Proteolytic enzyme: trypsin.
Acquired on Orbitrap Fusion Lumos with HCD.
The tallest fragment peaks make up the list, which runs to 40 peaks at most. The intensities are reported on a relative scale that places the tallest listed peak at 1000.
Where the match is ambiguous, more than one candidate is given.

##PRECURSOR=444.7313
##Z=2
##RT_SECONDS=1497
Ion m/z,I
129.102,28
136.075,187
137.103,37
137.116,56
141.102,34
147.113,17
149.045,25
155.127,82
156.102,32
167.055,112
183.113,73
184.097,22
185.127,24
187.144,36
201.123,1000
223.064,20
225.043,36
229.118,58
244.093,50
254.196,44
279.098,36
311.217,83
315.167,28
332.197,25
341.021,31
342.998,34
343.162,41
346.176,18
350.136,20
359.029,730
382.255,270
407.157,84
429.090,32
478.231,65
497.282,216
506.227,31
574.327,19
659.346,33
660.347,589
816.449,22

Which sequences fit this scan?
DLYDAGVK[+8.0142]
Chance of being right: 99%

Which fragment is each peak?
a2 at 201.123 | y6 at 660.347 | y4 at 382.255 | y5 at 497.282 | immonium Y at 136.075 | YDAG internal at 407.157 | y3 at 311.217 | y1 at 155.127 | b2 at 229.118 | y1-H2O at 137.116 | DAG internal at 244.093 | y2 at 254.196 | DAGV internal at 343.162 | YD internal at 279.098 | YDA internal at 350.136

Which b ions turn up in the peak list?
b2.

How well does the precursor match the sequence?
The theoretical value, m/z 444.7313, yields a relative error of +0.1 ppm.

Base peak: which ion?
The ion at m/z 201.123 is a2, corresponding to the first 2 residues (DL), charge 1+, minus CO.